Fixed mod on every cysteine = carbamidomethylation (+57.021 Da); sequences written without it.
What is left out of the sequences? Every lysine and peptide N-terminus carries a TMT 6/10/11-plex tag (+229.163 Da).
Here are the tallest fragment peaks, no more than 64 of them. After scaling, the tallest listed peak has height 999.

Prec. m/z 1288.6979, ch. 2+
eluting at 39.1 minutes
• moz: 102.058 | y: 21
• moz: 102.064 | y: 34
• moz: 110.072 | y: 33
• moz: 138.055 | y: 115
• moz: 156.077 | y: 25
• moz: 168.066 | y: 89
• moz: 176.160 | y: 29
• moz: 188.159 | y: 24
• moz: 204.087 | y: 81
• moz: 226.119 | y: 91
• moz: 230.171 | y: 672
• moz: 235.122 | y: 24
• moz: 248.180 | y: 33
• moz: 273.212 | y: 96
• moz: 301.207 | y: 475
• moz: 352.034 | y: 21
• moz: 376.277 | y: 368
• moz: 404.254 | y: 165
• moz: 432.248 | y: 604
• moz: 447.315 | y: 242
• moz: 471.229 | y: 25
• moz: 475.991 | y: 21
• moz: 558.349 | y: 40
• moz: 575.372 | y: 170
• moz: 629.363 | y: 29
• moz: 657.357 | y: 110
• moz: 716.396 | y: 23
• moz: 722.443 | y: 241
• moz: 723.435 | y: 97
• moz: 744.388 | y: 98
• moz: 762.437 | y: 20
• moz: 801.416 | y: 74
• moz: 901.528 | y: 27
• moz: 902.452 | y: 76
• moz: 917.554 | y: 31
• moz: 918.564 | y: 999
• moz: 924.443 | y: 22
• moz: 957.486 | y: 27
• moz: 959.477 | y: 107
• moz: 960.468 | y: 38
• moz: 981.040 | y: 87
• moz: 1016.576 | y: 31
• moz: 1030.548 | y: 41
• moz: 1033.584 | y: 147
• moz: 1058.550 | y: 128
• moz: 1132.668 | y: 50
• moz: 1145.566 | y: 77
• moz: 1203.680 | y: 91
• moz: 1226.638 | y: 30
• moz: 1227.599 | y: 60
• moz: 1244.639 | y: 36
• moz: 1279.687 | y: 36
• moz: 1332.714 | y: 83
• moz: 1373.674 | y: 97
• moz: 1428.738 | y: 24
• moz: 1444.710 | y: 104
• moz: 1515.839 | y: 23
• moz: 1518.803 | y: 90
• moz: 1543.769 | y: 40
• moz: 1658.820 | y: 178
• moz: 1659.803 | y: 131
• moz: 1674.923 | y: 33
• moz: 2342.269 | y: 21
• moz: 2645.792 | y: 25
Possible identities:
  AMPQSGTGVSVEAVDPVFQAK [99%]
Formula: C108[13C]8H188N26[15N]2O35S
Matched intensity: 82%
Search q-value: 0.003
Observed mass: 2575.381 Da
Cleavage: one end was not made by the enzyme
Order not fixed by the main ion series: P3-Q4, P16-V17
Peak identities:
918.56 y6
230.17 cleaved tag
432.25 b2
301.21 b1
376.28 y1
447.32 y2
722.44 y4
1658.82 b15
575.37 y3
404.25 a2
1033.58 y7
1058.55 b9
657.36 b4
959.48 b8
1444.71 b13
744.39 b5
1373.67 b12
273.21 a1
1203.68 y9
226.12 int(PQ)
1332.71 y10
1145.57 b10
902.45 b7
801.42 b6
1132.67 y8
1030.55 a9
1543.77 b14
558.35 y3-NH3
1244.64 b11
1279.69 precursor-H2O^2
1674.92 y14
1016.58 y7-NH3
1226.64 b11-H2O
629.36 a4
901.53 y6-NH3
716.40 y11^2

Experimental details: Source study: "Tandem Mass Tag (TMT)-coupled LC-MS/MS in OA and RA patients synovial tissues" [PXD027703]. Biological source: Homo sapiens. Sample details: run type: fraction series; material: synovial tissue; mixed groups: rheumatoid arthritis pools and osteoarthritis pools; extract: high pH reversed-phase peptide fraction. Proteolysis was carried out with trypsin. Setup: Q Exactive, HCD.